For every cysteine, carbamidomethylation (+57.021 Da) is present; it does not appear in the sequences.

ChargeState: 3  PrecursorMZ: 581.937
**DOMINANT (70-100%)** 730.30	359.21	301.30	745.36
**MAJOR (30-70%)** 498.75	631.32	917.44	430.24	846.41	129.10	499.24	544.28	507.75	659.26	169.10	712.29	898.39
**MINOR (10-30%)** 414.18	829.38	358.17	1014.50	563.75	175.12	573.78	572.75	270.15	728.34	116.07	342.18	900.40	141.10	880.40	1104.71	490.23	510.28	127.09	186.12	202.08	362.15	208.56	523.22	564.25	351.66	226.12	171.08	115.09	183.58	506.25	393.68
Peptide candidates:
#1 GGKDGEDAPATNSNAPSR (99%)
PTMs: none
Intensity explained: 67%
Bonds covered: 11 of 17
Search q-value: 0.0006
Protein: Fibronectin type III domain-containing protein 1 (FNDC1, Q4ZHG4)
Species: Homo sapiens
Marked peaks: 141.10 [internal-AP-CO] | 169.10 [internal-AP] | 171.08 [b4-NH3++] | 175.12 [y1] | 186.12 [internal-GK] | 202.08 [internal-NS] | 226.12 [b3-NH3] | 270.15 [internal-PAT] | 342.18 [y3-NH3] | 358.17 [b4] | 359.21 [y3] | 414.18 [b9++] | 430.24 [y4] | 499.24 [y10-NH3++] | 507.75 [y10++] | 544.28 [y5] | 631.32 [y6] | 659.26 [b7] | 712.29 [b8-H2O] | 728.34 [y7-NH3] | 730.30 [b8] | 745.36 [y7] | 829.38 [y8-NH3] | 846.41 [y8] | 898.39 [b10] | 917.44 [y9] | 1014.50 [y10]

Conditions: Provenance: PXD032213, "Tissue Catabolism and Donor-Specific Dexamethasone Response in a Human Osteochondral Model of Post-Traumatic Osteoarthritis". Organism: Homo sapiens. Enzymatic digestion was performed using trypsin. Data were collected with HCD fragmentation on Q Exactive HF-X.